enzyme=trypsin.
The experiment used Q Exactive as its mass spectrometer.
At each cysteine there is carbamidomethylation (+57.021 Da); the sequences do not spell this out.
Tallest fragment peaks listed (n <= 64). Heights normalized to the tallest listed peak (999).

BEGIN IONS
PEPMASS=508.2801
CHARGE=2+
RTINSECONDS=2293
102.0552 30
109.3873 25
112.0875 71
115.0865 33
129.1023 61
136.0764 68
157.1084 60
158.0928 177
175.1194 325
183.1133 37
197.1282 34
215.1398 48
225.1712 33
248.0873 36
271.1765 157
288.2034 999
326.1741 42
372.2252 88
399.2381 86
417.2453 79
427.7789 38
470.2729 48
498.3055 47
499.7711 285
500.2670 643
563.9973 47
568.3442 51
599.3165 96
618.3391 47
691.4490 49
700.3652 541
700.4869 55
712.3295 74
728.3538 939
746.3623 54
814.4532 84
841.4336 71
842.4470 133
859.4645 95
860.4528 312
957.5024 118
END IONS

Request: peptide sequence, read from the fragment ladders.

The neutral mass of the precursor (m/z 508.2801, 2+) is 1014.546 Da.

y series read C-terminus first; origin at water plus a proton (19.018):
y1 175.1194: +156.1016 = R
y2 288.2034: +113.0840 = L/I
y3 417.2453: +129.0419 = E
y(n) 746.3623: +329.1170 = residues not identified by this step
y(n) 859.4645: +113.1022 = L/I
MH+ minus the last y ion: 156.09 = R

b ladder (N-terminus first), start = proton (1.007):
b(n) 399.2381: +398.2308 = residues not identified by this step
b(n) 470.2729: +71.0348 = A
b(n) 599.3165: +129.0436 = E
b(n) 728.3538: +129.0373 = E
b(n) 841.4336: +113.0798 = L/I
From the last b ion up to MH+ less water: 156.11 = R

Across the two ladders, b 399.2381 to the complement of y 746.3623: 129.04 = E

This spectrum was matched to RLEAEELR, which has a computed mass of 1014.546 Da. These steps cannot tell L from I.

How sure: 99%
Fragment ions:
175.12  y1
288.20  y2
417.25  y3
746.36  y6
859.46  y7
399.24  b3
470.27  b4
599.32  b5
728.35  b6
841.43  b7
157.11  y1-H2O
158.09  y1-NH3
271.18  y2-NH3
700.37  a6
499.77  precursor-NH3++
102.06  imm. E
112.09  imm. R-NH3